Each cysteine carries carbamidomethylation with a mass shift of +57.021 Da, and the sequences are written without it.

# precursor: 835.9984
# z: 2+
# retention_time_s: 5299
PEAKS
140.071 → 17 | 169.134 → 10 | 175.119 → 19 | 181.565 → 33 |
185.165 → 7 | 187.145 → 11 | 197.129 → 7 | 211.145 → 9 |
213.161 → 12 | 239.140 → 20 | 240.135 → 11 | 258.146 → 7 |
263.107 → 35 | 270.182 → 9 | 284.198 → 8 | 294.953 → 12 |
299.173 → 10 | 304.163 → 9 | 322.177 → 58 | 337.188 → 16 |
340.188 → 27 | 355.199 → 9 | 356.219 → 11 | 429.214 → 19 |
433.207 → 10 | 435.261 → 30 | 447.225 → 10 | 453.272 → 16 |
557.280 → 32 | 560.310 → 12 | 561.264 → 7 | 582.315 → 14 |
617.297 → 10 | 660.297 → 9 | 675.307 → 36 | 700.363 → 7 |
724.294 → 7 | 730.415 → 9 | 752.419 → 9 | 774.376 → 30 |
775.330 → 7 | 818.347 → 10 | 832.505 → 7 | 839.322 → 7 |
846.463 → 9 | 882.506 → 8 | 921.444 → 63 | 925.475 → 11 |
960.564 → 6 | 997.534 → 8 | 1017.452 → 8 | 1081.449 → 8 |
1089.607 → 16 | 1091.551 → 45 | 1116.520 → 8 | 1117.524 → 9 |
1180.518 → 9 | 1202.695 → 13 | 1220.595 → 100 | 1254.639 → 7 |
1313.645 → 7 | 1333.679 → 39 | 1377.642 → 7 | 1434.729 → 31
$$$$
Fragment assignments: 175.12 y1, 356.22 b3, 832.51 y6, 960.56 y7, 1089.61 y8, 1202.70 y9
Best hit: ILEIIEQAVK[Acetyl]FK[Acetyl]R
Certainty: 35%
Precursor neutral mass: 1669.982 Da

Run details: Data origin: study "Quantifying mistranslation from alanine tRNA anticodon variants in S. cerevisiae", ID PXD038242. Source species: Saccharomyces cerevisiae. Recorded for this sample: material: cells; medium: medium lacking leucine and uracil. The protein sample was treated with trypsin for digestion. Instrument = Orbitrap Eclipse; fragmentation = HCD.